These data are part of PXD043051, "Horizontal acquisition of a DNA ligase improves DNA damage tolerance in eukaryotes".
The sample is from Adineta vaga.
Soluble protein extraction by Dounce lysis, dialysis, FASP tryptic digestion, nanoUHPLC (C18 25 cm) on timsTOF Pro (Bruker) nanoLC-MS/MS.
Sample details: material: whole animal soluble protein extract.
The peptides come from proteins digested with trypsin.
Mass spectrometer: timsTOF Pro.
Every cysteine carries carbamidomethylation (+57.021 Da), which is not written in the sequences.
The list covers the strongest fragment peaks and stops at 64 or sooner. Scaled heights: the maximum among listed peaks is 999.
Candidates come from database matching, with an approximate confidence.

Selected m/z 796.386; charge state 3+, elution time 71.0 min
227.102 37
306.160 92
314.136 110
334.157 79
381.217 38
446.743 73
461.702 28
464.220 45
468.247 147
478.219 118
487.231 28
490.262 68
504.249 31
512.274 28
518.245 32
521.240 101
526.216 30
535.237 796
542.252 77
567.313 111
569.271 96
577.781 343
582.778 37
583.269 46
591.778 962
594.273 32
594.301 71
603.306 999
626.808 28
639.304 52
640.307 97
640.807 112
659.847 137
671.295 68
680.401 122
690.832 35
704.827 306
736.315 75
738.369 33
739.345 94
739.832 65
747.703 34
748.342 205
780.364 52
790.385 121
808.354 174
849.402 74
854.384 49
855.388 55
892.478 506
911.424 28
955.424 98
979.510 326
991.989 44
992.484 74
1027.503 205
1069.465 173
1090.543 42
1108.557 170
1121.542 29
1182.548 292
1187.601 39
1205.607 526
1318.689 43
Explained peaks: internal PE 227.102, a2 306.160, internal PES 314.136, b2 334.157, y3 381.217, y8 2+ 446.743, y4 468.247, b7 2+ 478.219, y9 2+ 490.262, internal PDLVS 512.274, internal PESPD 526.216, b8 2+ 535.237, b4 542.252, y5 567.313, b9-H2O 2+ 582.778, b9-NH3 2+ 583.269, b9 2+ 591.778, y11-H2O 2+ 594.301, y11 2+ 603.306, internal PESPDL 639.304, b10 2+ 640.307, b10 2+ M+1 640.807, y12 2+ 659.847, b5 671.295, y6 680.401, b11 2+ 704.827, b12-NH3 2+ 739.832, b12 2+ 748.342, a6 780.364, parent-H2O 3+ 790.385, b6 808.354, b14 2+ 854.384, y8 892.478, b7 955.424, y9 979.510, y17 2+ 991.989, y17 2+ M+1 992.484, y18 2+ 1027.503, b8 1069.465, y10-H2O 1090.543, y10 1108.557, b9 1182.548, y11-H2O 1187.601, y11 1205.607, y12 1318.689
Rank 1: FWAHEHFNLPESPDLVSFSK
How sure: 99%
Mods: none
Calculated mass: 2386.1382 Da